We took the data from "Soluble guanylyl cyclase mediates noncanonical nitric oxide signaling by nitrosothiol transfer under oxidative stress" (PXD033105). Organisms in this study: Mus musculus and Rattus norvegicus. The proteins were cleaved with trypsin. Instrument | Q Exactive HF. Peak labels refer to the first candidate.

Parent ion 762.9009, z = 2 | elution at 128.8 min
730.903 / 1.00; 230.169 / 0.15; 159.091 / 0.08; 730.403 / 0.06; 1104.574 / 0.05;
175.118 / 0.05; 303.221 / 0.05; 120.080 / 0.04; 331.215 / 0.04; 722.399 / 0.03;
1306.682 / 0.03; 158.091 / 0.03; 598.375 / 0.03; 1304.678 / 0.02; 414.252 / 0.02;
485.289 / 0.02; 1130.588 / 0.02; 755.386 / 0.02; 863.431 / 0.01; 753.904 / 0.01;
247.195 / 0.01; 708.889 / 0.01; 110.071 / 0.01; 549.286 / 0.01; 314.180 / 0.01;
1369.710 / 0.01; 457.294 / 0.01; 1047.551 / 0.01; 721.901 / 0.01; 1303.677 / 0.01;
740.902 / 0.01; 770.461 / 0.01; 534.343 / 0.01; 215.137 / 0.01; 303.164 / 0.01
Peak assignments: 175.118 is y1 +R | 863.431 is y8 | 1047.551 is y10 +AL | 331.215 is b1 +(+229.16)-T | 549.286 is b3 +M(+15.99)A | 158.091 is y1-NH3 | 314.180 is y3-NH3 | 1130.588 is y11-CH4SO | 414.252 is b2-CH4SO | 485.289 is b3-CH4SO | 598.375 is b4-CH4SO | 303.221 is a1 | 730.903 is prec-CH4SO++ | 159.091 is W immonium | 230.169 is intact tag
Top hit: (+229.16)-TM(+15.99)ALTWASSGVR (prob. 0.90)
Modified residues: a TMT 6/10/11-plex tag on the N-terminus and oxidation on M2; Molecular formula: C63[13C]4H110N17[15N]O20S; Error: -6.3 ppm; Bonds covered: 5 of 11; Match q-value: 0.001; Source protein: Peroxisomal trans-2-enoyl-CoA reductase (Pecr, Q9WVK3); Residues: 184-195